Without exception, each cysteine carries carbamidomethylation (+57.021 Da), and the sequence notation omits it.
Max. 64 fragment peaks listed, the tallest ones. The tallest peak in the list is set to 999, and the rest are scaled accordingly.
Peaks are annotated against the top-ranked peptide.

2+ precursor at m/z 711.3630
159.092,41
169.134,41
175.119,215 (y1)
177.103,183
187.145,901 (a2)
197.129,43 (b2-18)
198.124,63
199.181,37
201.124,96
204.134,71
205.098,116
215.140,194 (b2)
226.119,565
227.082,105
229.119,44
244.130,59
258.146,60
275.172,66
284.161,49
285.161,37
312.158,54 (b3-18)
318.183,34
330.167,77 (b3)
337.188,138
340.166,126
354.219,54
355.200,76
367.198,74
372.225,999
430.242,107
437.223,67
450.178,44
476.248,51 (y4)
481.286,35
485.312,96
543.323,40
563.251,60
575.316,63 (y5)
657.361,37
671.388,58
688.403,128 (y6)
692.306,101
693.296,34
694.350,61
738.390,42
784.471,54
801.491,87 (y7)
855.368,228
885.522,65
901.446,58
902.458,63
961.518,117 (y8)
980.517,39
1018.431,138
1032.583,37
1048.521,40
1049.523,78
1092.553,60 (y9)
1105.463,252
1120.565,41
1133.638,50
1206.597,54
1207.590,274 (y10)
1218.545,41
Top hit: LTDMCILVETAR - confident
Calculated mass: 1420.7054 Da; Precursor mass error: +4.2 ppm; Intensity explained: 31%; Bonds covered: 8 of 11; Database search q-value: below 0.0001; Observed mass: 1420.711 Da; Order taken from the database: L1-T2, E9-A11

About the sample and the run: The sample comes from Bombyx mori. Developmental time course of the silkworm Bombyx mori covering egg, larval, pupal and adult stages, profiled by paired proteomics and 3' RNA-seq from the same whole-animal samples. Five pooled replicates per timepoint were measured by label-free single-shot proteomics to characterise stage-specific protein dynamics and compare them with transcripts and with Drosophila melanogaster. The sample: material: whole animal; time: pupa, day 3 post-pupation; stage: pupa. Digestion of the proteins employed trypsin. Precursors were fragmented using HCD; instrument: Orbitrap Exploris 480.